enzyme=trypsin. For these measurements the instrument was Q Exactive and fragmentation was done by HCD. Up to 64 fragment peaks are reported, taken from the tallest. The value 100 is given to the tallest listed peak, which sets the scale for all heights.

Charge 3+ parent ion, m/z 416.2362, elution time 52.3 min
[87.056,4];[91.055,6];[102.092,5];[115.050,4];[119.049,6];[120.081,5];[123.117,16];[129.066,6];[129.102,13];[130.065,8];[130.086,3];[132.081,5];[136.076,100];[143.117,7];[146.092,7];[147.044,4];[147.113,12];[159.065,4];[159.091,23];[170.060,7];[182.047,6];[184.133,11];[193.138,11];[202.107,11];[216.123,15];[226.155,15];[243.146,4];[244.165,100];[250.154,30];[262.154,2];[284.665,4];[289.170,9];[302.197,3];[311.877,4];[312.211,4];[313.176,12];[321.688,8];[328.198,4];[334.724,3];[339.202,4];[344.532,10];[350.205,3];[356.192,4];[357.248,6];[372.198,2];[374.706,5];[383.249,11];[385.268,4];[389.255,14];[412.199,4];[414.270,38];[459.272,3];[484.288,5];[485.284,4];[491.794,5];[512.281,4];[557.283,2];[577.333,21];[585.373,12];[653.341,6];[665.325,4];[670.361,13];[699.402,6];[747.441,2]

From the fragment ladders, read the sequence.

Neutral mass 1245.687 Da (precursor m/z 416.2362, 3+).

With water plus a proton (19.018) as the starting point, the y ladder from the C-terminus reads:
y1 147.113: +128.095 = K
y2 244.165: +97.052 = P
y3 357.248: +113.083 = L/I
y4 414.270: +57.022 = G
y5 577.333: +163.063 = Y
y7 747.441: +170.108 = a gap, perhaps A + V, or G + L/I
From: last y ion; to: whole peptide (MH+); difference: 499.25 = a gap of unknown composition

Starting from a proton (1.007), the b series reads from the N-terminus:
b(n) 557.283: +556.276 = a gap of unknown composition
b(n) 670.361: +113.078 = L/I

Across the two ladders, b 557.283 to the complement of y 747.441: 57.02 = G

These singly charged ions give only part of the sequence: <gap 499.25>GLYGLPK. L = Leu or Ile.

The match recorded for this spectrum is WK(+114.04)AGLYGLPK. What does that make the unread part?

The gap of 499.25 is WK(+114.04)A, calculated 499.254.
Peptide mass: 1245.687 Da (calculated).

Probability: 0.99
Annotated peaks:
147.113,y(1) +K
244.165,y(2) +P
357.248,y(3) +L
414.270,y(4) +G
577.333,y(5) +Y
289.170,y(5)^2
747.441,y(7) +GL
557.283,b(4)
670.361,b(5) +L
129.102,y(1)-18
130.086,y(1)-17
226.155,y(2)-18
412.199,b(2)-17
653.341,b(5)-17
129.066,int. AG
484.288,int. K(+114.04)AGL
136.076,Y immonium
159.091,W immonium